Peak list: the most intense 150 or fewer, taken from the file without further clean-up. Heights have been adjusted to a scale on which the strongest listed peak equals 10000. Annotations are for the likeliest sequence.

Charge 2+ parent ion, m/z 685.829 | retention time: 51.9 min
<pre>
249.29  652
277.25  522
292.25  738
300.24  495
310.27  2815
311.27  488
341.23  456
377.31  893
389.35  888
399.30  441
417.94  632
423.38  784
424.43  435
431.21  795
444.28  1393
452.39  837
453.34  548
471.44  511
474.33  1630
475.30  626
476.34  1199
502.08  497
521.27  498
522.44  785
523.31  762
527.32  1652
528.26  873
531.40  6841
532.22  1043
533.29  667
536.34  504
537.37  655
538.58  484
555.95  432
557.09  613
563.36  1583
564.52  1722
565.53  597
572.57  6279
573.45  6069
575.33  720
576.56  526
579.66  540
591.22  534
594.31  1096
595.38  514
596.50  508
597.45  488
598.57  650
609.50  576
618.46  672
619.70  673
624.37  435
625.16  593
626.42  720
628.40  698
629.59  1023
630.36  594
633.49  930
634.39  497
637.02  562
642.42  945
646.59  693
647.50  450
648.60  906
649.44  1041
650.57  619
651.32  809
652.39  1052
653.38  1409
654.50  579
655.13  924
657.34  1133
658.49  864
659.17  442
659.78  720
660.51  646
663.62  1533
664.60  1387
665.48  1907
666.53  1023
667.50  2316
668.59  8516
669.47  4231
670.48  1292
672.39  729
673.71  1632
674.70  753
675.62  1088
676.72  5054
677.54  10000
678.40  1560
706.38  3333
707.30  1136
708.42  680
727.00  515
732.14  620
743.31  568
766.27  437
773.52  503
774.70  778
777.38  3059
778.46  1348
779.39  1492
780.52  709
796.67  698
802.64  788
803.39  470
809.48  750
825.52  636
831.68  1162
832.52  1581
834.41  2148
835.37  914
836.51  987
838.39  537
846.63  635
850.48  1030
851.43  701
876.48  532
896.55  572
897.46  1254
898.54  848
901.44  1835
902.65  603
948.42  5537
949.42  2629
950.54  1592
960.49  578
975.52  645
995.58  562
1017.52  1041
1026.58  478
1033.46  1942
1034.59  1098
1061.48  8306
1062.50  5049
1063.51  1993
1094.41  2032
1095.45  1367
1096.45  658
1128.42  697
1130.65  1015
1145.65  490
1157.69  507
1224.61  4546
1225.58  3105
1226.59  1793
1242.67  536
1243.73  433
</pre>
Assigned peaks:
292.25,y2-H2O+
310.27,y2+
423.38,y3+
474.33,b3+
475.30,b3+ iso1
531.40,b9++
537.37,y4+
575.33,b4+
594.31,y5+
595.38,y5+ iso1
665.48,y6+
666.53,y6+ iso1
676.72,p-H2O++
706.38,b5+
707.30,b5+ iso1
777.38,b6+
778.46,b6+ iso1
779.39,y7-NH3+
780.52,y7-NH3+ iso1
834.41,b7+
835.37,b7+ iso1
897.46,y8+
898.54,y8+ iso1
948.42,b8+
949.42,b8+ iso1
1026.58,y9+
1061.48,b9+
1062.50,b9+ iso1
1224.61,b10+
1225.58,b10+ iso1
Match: [Carbamidomethyl]-RMETMAGNLYK, 0.35; else RM[Carbamidomethyl]ETMAGNLYK, 0.20; else RME[Carbamidomethyl]TMAGNLYK, 0.15
The site of the modification is ambiguous.
Neutral mass: 1369.643 Da

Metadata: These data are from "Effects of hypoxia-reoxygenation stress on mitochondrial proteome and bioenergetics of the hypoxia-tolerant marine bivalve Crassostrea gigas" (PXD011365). The sample derives from Magallana gigas. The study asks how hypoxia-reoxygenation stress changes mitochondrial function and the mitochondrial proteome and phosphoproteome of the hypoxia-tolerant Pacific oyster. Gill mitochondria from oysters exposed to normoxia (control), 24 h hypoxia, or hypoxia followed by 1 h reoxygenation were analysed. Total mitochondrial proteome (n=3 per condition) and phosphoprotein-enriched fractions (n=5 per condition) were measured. Sample details: material: gill mitochondria; extract: phosphoprotein-enriched mitochondrial proteins. Digested with trypsin. Which fragmentation method? CID. Expect fragment mass errors of up to 0.5 m/z.